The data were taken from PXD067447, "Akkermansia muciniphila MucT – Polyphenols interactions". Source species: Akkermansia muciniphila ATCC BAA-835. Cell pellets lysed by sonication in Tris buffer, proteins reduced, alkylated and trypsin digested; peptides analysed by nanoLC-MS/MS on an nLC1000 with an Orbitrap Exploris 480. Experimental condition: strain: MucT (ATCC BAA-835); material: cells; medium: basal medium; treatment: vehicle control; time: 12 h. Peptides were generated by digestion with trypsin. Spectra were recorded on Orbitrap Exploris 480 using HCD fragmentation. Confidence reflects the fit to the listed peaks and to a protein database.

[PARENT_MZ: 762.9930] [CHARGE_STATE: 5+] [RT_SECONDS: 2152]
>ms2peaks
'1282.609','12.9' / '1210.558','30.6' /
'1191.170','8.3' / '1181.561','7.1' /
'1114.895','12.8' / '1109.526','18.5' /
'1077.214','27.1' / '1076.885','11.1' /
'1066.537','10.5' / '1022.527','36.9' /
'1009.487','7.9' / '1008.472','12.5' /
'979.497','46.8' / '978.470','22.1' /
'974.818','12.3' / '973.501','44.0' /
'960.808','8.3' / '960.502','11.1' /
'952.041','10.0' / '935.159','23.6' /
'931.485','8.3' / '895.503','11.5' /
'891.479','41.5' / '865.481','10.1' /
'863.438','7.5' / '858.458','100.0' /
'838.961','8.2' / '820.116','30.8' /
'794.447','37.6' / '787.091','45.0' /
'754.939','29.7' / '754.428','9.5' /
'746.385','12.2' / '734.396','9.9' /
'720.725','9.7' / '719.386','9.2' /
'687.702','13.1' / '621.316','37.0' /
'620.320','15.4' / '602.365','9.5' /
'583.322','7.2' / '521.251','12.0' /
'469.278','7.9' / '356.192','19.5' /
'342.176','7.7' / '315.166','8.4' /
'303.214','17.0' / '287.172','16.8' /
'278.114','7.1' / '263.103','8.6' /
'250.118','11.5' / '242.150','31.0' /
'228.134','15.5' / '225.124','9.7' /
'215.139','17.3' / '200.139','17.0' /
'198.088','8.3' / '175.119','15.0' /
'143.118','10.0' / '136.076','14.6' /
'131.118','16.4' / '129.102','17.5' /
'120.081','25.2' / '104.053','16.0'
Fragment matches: 175.12 y1, 303.21 y2, 602.37 y5, 687.70 y18+++, 720.73 y19+++, 787.09 y21+++, 820.12 y22+++, 858.46 y23+++, 891.48 y24+++, 935.16 y25+++, 973.50 y26+++, 1022.53 y27+++, 1076.89 y28+++, 1114.90 y29+++, 242.15 b2, 356.19 b3, 469.28 b4, 583.32 b5, 746.39 b6, 1008.47 b8, 225.12 b2-NH3, 200.14 NL-CO internal, 228.13 NL internal, 250.12 NY-CO internal, 263.10 FD internal, 278.11 NY internal, 342.18 NLN internal, 104.05 M immonium, 120.08 F immonium, 136.08 Y immonium, 1077.21 y28+++ isotope
Proposed peptide: LQNLNYFDMVDVAQVGSTRPGYRDINIEVAEKR
Chance of being right: 0.99
Modifications: none; Chemical formula: C166H264N48O53S; Monoisotopic mass: 3809.9159 Da; Intensity explained: 57%; Protein match: Outer membrane protein assembly factor BamA (Amuc_1053, B2UQZ4); Protein positions: 439-471; Species: Akkermansia muciniphila; Measured neutral mass: 3809.929 Da; Residues whose order the peaks leave open: L1-Q2, A13-Q14, G16-E28, V29-E31